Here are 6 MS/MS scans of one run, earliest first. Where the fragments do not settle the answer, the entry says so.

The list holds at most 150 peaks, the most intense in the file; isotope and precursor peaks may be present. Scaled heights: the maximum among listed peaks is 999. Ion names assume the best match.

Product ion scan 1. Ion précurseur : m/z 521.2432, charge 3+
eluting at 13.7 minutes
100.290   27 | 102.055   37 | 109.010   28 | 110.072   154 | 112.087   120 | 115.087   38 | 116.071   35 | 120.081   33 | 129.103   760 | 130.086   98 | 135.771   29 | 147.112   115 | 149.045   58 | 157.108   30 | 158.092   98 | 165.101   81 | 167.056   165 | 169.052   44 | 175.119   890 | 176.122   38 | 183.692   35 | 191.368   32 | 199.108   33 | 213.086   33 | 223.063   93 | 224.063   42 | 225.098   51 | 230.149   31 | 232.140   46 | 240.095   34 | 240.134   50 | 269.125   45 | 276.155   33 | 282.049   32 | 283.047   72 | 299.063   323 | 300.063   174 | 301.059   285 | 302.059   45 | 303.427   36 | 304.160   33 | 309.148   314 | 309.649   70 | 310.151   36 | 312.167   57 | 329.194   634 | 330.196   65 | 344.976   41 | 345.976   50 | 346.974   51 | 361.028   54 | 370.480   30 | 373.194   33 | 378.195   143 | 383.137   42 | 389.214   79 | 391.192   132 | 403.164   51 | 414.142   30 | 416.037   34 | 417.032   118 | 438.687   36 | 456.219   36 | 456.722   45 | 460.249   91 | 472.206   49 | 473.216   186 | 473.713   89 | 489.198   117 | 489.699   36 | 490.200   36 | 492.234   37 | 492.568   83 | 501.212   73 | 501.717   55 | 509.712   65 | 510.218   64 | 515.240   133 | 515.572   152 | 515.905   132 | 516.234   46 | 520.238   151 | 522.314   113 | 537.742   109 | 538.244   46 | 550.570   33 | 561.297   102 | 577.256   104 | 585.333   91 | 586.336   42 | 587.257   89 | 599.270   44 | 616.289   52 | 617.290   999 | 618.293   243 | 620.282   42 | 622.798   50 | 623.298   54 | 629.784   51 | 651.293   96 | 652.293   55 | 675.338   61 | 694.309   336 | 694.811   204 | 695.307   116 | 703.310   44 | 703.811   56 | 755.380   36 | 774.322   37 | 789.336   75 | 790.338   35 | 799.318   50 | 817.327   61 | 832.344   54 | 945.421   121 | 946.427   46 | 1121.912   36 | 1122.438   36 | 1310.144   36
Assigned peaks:
175.119 → y1 +R
304.160 → y2 +E
391.192 → y3 +S
617.290 → y5 +PE
309.148 → y5(2+)
373.194 → y6(2+) +K
703.310 → y11(2+)
240.134 → b3 +VGT(-h2o)
817.327 → b7
945.421 → b8 +K
473.216 → b8(2+)
629.784 → b11(2+) +PES
694.309 → b12(2+) +E
157.108 → y1-H2O
158.092 → y1-NH3
599.270 → y5-H2O
799.318 → b7-H2O
577.256 → b10-H2O(2+)
129.103 → a2
515.240 → prec-H2O(3+)
515.572 → prec-NH3(3+)
230.149 → TK internal
102.055 → immonium E
112.087 → immonium R-NH3
176.122 → y1+i
309.649 → y5(2+)+i
310.151 → y5(2+)+2i
473.713 → b8(2+)+i
515.905 → prec-NH3(3+)+i
618.293 → y5+i
694.811 → b12(2+)+i
695.307 → b12(2+)+2i
703.811 → y11(2+)+i
946.427 → b8+i
Ranked matches:
1) VGT(-h2o)RC(cam)C(cam)TKPESER (confidence 45%)
2) VGTRC(cam)C(cam)T(-h2o)KPESER (confidence 40%)
These differ only in where the modification sits.
From protein: Albumin (ALB, P02769)
Species: Bos taurus

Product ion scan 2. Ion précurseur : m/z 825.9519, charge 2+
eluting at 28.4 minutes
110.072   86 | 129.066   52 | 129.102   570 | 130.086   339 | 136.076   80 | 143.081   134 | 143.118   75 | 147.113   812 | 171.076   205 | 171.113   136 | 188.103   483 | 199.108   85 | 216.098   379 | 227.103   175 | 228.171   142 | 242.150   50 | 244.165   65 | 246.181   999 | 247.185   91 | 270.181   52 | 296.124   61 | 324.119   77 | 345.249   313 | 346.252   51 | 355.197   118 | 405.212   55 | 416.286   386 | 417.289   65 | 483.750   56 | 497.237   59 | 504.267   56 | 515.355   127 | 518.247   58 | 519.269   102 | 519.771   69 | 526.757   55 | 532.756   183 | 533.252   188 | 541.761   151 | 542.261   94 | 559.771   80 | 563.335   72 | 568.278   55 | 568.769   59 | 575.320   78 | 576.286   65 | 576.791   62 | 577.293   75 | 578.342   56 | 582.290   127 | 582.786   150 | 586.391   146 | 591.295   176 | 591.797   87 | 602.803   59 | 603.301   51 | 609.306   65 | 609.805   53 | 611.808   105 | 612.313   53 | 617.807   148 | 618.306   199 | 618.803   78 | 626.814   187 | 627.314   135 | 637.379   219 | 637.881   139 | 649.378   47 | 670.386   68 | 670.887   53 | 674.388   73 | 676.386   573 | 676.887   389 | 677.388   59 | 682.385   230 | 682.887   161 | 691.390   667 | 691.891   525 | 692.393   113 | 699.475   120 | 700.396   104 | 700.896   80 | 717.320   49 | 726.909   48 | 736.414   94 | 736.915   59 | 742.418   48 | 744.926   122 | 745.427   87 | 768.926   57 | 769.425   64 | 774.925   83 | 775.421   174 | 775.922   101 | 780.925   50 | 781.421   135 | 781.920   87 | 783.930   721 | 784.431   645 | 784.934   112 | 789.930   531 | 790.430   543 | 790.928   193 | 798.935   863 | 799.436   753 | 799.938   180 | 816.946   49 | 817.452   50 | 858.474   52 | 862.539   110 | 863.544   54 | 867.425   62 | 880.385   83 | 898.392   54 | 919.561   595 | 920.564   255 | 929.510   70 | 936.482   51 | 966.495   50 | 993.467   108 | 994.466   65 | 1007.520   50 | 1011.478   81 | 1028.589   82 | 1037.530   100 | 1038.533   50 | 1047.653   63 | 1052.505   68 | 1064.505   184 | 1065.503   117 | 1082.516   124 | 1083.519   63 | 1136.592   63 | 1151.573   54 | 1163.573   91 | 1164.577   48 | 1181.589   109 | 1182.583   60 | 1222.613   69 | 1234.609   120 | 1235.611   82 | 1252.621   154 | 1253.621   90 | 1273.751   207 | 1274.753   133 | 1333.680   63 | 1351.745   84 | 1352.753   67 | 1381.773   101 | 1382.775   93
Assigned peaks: none
Ranked matches: no confident match

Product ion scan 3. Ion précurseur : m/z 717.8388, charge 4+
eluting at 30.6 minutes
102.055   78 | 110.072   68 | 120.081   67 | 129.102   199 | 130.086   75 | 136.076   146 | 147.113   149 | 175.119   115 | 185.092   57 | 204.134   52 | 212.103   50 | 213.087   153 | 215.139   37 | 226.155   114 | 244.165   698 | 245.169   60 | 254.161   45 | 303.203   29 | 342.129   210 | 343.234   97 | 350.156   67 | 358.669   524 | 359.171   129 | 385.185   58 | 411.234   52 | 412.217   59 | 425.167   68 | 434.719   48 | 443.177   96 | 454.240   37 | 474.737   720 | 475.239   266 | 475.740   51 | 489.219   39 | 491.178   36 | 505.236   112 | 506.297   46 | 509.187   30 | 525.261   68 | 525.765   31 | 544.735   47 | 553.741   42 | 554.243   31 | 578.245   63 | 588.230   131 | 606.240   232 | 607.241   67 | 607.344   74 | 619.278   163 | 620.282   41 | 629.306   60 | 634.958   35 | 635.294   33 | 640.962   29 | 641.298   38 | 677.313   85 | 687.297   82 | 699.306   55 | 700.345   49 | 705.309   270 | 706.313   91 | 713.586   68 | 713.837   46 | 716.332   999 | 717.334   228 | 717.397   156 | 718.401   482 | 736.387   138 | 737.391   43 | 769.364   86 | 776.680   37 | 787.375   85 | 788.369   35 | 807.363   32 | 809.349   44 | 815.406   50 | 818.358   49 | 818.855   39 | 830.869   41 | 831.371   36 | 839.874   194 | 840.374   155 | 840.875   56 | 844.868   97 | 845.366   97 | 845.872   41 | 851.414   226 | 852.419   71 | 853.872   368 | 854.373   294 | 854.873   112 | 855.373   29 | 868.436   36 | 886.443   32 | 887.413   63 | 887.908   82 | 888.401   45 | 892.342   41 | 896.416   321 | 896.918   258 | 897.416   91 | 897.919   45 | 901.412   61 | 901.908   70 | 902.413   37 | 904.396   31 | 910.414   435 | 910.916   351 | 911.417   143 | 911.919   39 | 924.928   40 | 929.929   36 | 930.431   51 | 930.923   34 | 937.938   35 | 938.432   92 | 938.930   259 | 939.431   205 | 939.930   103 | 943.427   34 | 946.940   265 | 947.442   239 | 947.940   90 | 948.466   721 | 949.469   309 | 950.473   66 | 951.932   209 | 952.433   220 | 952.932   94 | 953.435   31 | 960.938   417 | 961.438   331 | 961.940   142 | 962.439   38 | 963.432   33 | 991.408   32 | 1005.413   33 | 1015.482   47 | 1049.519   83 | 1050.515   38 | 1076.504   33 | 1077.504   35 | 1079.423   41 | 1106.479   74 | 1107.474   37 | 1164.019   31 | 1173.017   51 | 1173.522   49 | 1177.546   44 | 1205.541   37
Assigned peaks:
175.119 → y1 +R
505.236 → y4 +SNE
619.278 → y5 +N
358.669 → y6(2+) +P
815.406 → y7 +V
896.416 → y16(2+)
924.928 → y17(2+) +G
769.364 → y21(3+)
946.940 → b18(2+)
699.306 → y6-NH3
350.156 → y6-NH3(2+)
887.413 → y16-H2O(2+)
887.908 → y16-NH3(2+)
937.938 → b18-H2O(2+)
938.432 → b18-NH3(2+)
102.055 → immonium E
359.171 → y6(2+)+i
620.282 → y5+i
896.918 → y16(2+)+i
897.416 → y16(2+)+2i
897.919 → y16(2+)+3i
938.930 → b18-NH3(2+)+i
939.431 → b18-NH3(2+)+2i
939.930 → b18-NH3(2+)+3i
947.442 → b18(2+)+i
947.940 → b18(2+)+2i
Ranked matches:
1) NSSLC(cam)ALC(cam)IGSEKGTGKEC(cam)VPNSNER at M+1 (confidence 85%)
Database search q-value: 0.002
From protein: Serotransferrin (TF, Q29443)
Species: Bos taurus
Order taken from the database: N1-C5, A6-I9, S11-E18, S23-E25

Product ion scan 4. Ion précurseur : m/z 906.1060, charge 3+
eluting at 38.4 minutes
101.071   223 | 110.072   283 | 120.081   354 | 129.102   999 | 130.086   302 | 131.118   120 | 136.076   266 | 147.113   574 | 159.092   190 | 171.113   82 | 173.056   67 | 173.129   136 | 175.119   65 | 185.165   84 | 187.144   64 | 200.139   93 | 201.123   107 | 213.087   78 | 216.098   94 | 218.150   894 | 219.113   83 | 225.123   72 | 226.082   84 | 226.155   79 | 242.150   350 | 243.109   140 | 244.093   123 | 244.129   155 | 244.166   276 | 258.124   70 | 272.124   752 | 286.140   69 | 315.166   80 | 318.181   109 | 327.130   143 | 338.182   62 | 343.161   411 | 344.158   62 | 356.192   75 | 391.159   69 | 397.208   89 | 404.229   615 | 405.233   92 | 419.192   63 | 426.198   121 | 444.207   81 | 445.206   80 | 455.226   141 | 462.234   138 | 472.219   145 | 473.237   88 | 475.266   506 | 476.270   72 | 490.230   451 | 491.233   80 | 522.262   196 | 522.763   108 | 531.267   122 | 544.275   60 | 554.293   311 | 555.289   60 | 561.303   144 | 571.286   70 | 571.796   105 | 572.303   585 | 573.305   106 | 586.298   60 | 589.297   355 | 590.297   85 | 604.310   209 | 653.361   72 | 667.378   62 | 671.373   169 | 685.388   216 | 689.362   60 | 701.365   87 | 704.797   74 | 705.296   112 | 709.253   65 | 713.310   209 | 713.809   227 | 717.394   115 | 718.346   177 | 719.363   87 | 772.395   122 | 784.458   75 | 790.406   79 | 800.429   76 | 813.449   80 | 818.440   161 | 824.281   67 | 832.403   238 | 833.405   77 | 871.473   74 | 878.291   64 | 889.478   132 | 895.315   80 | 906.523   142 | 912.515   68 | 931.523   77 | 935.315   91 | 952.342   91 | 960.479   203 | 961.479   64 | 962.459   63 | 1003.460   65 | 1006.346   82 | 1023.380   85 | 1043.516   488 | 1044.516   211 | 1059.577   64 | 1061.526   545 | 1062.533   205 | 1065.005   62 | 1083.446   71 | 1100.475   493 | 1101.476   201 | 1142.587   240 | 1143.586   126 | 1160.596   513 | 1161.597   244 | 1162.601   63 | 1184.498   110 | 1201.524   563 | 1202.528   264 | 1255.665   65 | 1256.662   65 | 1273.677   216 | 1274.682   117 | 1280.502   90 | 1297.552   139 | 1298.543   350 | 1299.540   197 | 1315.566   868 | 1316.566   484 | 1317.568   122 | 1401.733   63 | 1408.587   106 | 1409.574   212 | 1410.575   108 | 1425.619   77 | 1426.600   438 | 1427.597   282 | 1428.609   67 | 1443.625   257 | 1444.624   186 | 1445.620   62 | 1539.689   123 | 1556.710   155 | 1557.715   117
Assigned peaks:
147.113 → y1 +K
218.150 → y2 +A
404.229 → y3 +W
475.266 → y4 +A
604.310 → y5 +E
718.346 → y6 +N
832.403 → y7 +N
1003.460 → y9 +GN
1100.475 → y10 +D(-h2o)
1201.524 → y11 +T
1315.566 → y12 +N
1443.625 → y13 +Q
1556.710 → y14 +I
173.056 → b2 +GD
272.124 → b3 +V
343.161 → b4 +A
490.230 → b5 +F
589.297 → b6 +V
717.394 → b7 +K
960.479 → b9 +DQ
1061.526 → b10 +T
531.267 → b10(2+)
1160.596 → b11 +V
1273.677 → b12 +I
1401.733 → b13 +Q
129.102 → y1-H2O
130.086 → y1-NH3
200.139 → y2-H2O
201.123 → y2-NH3
586.298 → y5-H2O
1083.446 → y10-NH3
1184.498 → y11-NH3
1297.552 → y12-H2O
1298.543 → y12-NH3
1425.619 → y13-H2O
1426.600 → y13-NH3
713.310 → y13-H2O(2+)
713.809 → y13-NH3(2+)
1539.689 → y14-NH3
472.219 → b5-H2O
571.286 → b6-H2O
1043.516 → b10-H2O
522.262 → b10-H2O(2+)
1142.587 → b11-H2O
571.796 → b11-H2O(2+)
1255.665 → b12-H2O
244.129 → a3
315.166 → a4
462.234 → a5
561.303 → a6
171.113 → VA internal
216.098 → NT internal
219.113 → AF internal
242.150 → IQ internal
243.109 → QN internal
244.093 → DQ internal
258.124 → AW internal
286.140 → DVA internal
318.181 → VAF internal
344.158 → QNT internal
356.192 → IQN internal
444.207 → DQTV internal
473.237 → KDQT internal
101.071 → immonium Q
120.081 → immonium F
159.092 → immonium W
405.233 → y3+i
476.270 → y4+i
491.233 → b5+i
522.763 → b10-H2O(2+)+i
590.297 → b6+i
833.405 → y7+i
961.479 → b9+i
1044.516 → b10-H2O+i
1062.533 → b10+i
1101.476 → y10+i
1143.586 → b11-H2O+i
1161.597 → b11+i
1162.601 → b11+2i
1202.528 → y11+i
1256.662 → b12-H2O+i
1274.682 → b12+i
1299.540 → y12-NH3+i
1316.566 → y12+i
1317.568 → y12+2i
1427.597 → y13-NH3+i
1428.609 → y13-NH3+2i
1444.624 → y13+i
1445.620 → y13+2i
1557.715 → y14+i
Ranked matches:
1) GDVAFVKDQTVIQNTD(-h2o)GNNNEAWAK (confidence 85%)
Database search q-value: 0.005
From protein: Serotransferrin (TF, Q29443)
Species: Bos taurus
Order taken from the database: G1-D2, D8-Q9, G17-N18

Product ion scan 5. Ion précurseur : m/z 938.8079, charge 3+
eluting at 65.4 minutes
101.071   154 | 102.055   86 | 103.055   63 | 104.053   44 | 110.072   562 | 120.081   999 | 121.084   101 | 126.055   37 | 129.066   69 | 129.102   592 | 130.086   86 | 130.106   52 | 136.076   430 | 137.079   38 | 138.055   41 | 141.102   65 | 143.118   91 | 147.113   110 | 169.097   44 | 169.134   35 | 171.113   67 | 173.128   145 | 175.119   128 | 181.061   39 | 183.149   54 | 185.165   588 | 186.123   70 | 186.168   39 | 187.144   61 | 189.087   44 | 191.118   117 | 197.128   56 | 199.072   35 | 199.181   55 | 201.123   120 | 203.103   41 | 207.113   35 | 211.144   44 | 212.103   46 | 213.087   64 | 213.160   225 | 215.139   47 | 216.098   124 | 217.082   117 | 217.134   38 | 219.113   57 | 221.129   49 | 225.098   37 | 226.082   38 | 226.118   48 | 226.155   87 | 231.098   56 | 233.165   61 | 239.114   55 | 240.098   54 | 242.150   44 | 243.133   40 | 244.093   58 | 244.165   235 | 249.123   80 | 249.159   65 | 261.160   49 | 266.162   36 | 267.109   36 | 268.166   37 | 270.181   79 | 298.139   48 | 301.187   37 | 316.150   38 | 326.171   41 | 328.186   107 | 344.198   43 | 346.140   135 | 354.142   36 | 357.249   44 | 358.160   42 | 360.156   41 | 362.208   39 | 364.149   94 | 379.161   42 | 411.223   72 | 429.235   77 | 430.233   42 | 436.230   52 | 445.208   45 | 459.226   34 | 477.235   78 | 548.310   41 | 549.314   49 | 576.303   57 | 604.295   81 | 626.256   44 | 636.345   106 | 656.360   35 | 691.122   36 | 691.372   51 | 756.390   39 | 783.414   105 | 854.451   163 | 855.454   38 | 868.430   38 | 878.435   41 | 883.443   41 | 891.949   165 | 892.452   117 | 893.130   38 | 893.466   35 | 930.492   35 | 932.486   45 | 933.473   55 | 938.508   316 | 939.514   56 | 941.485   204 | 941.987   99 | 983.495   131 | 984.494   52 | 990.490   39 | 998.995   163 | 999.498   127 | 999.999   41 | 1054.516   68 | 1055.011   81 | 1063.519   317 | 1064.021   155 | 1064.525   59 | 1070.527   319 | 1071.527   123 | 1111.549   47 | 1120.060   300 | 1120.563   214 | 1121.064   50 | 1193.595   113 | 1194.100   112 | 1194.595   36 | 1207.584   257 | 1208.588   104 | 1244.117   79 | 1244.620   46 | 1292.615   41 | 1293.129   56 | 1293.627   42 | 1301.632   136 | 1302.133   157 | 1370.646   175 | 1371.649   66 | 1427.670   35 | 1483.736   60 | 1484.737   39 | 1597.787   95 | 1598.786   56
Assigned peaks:
175.119 → y1 +R
436.230 → y3 +NF
549.314 → y4 +I
636.345 → y5 +S
783.414 → y6 +F
854.451 → y7 +A
983.495 → y8 +E
1070.527 → y9 +S
1207.584 → y10 +H
604.295 → y10(2+)
1370.646 → y11 +Y
1483.736 → y12 +L
1597.787 → y13 +N
891.949 → y14(2+) +K(cam)
941.485 → y15(2+) +V
998.995 → y16(2+) +D
1063.519 → y17(2+) +E
1120.060 → y18(2+) +L
1193.595 → y19(2+) +F
1244.117 → y20(2+) +T
1301.632 → y21(2+) +D
213.160 → b2 +LV
328.186 → b3 +D
429.235 → b4 +T
576.303 → b5 +F
883.443 → y14-NH3(2+)
932.486 → y15-H2O(2+)
990.490 → y16-NH3(2+)
1054.516 → y17-H2O(2+)
1111.549 → y18-NH3(2+)
1292.615 → y21-H2O(2+)
411.223 → b4-H2O
185.165 → a2
548.310 → a5
173.128 → SI-CO internal
189.087 → DT-CO internal
191.118 → AF-CO internal
199.072 → DT-H2O internal
201.123 → SI internal
215.139 → LE-CO internal
217.082 → DT internal
219.113 → AF internal
221.129 → TF-CO internal
225.098 → HS internal
233.165 → FL-CO internal
243.133 → LE internal
249.123 → TF internal
261.160 → FL internal
298.139 → VDT-H2O internal
316.150 → VDT internal
344.198 → TFL-H2O internal
346.140 → DTF-H2O internal
354.142 → HSE internal
358.160 → LED internal
362.208 → TFL internal
364.149 → DTF internal
477.235 → DTFL internal
102.055 → immonium E
110.072 → immonium H
120.081 → immonium F
136.076 → immonium Y
121.084 → immonium F+i
137.079 → immonium Y+i
186.168 → a2+i
855.454 → y7+i
892.452 → y14(2+)+i
941.987 → y15(2+)+i
984.494 → y8+i
999.498 → y16(2+)+i
999.999 → y16(2+)+2i
1055.011 → y17-H2O(2+)+i
1064.021 → y17(2+)+i
1064.525 → y17(2+)+2i
1071.527 → y9+i
1120.563 → y18(2+)+i
1121.064 → y18(2+)+2i
1194.100 → y19(2+)+i
1194.595 → y19(2+)+2i
1208.588 → y10+i
1244.620 → y20(2+)+i
1302.133 → y21(2+)+i
1371.649 → y11+i
1484.737 → y12+i
1598.786 → y13+i
Ranked matches:
1) LVDTFLEDVK(cam)NLYHSEAFSINFR (confidence 90%)
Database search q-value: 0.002
From protein: Alpha-1-antiproteinase (SERPINA1, P34955)
Species: Bos taurus
Order taken from the database: L1-V2, N21-F22

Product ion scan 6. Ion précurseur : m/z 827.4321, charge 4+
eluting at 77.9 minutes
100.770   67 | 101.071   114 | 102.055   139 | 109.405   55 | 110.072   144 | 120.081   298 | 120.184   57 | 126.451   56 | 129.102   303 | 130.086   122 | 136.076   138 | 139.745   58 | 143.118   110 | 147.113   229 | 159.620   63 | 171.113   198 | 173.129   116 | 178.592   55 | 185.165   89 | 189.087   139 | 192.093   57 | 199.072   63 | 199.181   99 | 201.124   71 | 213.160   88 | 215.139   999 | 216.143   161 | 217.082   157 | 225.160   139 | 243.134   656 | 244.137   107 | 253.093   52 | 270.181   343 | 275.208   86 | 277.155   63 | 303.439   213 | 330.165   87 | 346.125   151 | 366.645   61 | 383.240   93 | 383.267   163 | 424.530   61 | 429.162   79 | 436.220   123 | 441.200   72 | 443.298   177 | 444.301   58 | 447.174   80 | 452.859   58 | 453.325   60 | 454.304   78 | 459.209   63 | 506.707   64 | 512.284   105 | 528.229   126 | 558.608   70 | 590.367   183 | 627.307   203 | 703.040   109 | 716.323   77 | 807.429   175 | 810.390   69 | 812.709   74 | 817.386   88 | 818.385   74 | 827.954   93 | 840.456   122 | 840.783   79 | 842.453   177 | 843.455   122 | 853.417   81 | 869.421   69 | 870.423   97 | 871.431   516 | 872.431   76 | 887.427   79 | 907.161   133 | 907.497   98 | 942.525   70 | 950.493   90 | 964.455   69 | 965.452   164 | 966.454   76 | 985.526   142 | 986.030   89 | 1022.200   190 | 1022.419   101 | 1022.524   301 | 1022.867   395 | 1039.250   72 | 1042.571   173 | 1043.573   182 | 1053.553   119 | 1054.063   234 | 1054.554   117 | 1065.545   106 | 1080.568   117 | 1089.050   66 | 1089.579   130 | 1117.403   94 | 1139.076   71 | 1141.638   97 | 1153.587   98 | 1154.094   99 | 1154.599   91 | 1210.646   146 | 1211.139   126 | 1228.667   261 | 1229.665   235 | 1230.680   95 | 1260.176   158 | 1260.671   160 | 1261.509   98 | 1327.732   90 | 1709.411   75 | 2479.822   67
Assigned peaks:
147.113 → y1 +K
275.208 → y2 +K
443.298 → y4 +PA
590.367 → y5 +F
842.453 → y7 +HD
1042.571 → y9 +TV
1141.638 → y10 +V
1228.667 → y11 +S
1327.732 → y12 +V
985.526 → y19(2+)
1054.063 → y20(2+) +H
703.040 → y20(3+)
1089.579 → y21(2+) +A
1210.646 → y23(2+) +LE
807.429 → y23(3+)
1260.176 → y24(2+) +V
840.456 → y24(3+)
907.161 → y26(3+) +TV
1022.200 → y29(3+) +SEE
243.134 → b2 +LE
330.165 → b3 +S
459.209 → b4 +E
887.427 → b8
869.421 → b17(2+)
129.102 → y1-H2O
130.086 → y1-NH3
1080.568 → y21-H2O(2+)
441.200 → b4-H2O
810.390 → b16-NH3(2+)
215.139 → a2
173.129 → TV-CO internal
185.165 → VL-CO internal
189.087 → ES-CO internal
199.072 → ES-H2O internal
201.124 → TV internal
213.160 → VL internal
217.082 → ES internal
253.093 → HD internal
346.125 → ESE internal
447.174 → SEET internal
101.071 → immonium Q
102.055 → immonium E
110.072 → immonium H
120.081 → immonium F
216.143 → a2+i
244.137 → b2+i
444.301 → y4+i
840.783 → y24(3+)+i
843.455 → y7+i
907.497 → y26(3+)+i
986.030 → y19(2+)+i
1043.573 → y9+i
1211.139 → y23(2+)+i
1229.665 → y11+i
1260.671 → y24(2+)+i
Ranked matches:
1) LESEETVVLEAHGGQGTIQ(deam)VSVTVHDFPAKK (confidence 35%)
2) LESEETVVLEAHGGQ(deam)GTIQVSVTVHDFPAKK (confidence 30%)
3) LESEETVVLEAHGGQGTIQVSVTVHDFPAKK at M+1 (confidence 30%)
From protein: Complement C3 (C3, Q2UVX4)
Species: Bos taurus

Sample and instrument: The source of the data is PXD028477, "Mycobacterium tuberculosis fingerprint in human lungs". Organisms in this study: Homo sapiens and Mycobacterium tuberculosis H37Rv. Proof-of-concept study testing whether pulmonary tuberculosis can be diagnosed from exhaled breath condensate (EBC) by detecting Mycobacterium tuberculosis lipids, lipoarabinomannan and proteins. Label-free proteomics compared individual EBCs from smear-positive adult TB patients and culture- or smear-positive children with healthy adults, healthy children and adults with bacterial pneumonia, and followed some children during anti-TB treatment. The sample: material: exhaled breath condensate; extract: total protein, trypsin digest. Proteins were digested with trypsin. These spectra were measured on Q Exactive HF-X.